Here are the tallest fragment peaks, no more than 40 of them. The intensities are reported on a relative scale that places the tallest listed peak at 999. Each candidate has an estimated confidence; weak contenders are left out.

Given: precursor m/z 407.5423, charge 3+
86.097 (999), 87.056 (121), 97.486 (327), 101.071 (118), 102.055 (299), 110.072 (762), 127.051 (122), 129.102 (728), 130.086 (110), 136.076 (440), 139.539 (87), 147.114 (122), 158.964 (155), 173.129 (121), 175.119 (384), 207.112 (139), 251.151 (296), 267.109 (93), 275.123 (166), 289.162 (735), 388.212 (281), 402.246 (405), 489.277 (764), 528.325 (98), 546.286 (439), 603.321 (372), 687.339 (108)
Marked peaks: {"86.097": "immonium L/I", "87.056": "immonium N", "102.055": "immonium E", "110.072": "immonium H", "175.119": "y1", "251.151": "b2", "267.109": "internal HE", "275.123": "internal HH", "289.162": "y2", "388.212": "b3", "402.246": "y3", "489.277": "y4", "603.321": "y5", "687.339": "y6-NH3"}
Match: LHHETNSLNR
Certainty: 0.99
Runners-up: none found
Modifications: none | Precursor error: -0.6 ppm | Bonds covered: 7 of 9 | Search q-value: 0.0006 | Source protein: SAGA complex subunit SPT7 (SPT7, P35177) | Organism: Saccharomyces cerevisiae | Residues whose order the peaks leave open: L1-H2, E4-T5

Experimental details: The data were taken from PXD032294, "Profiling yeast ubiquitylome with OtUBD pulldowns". This sample is of Saccharomyces cerevisiae origin. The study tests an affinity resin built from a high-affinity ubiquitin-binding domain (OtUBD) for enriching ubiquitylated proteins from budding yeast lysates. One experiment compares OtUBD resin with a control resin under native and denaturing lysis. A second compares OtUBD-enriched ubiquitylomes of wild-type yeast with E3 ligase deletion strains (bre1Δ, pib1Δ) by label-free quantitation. Proteolysis: trypsin. Run on Q Exactive.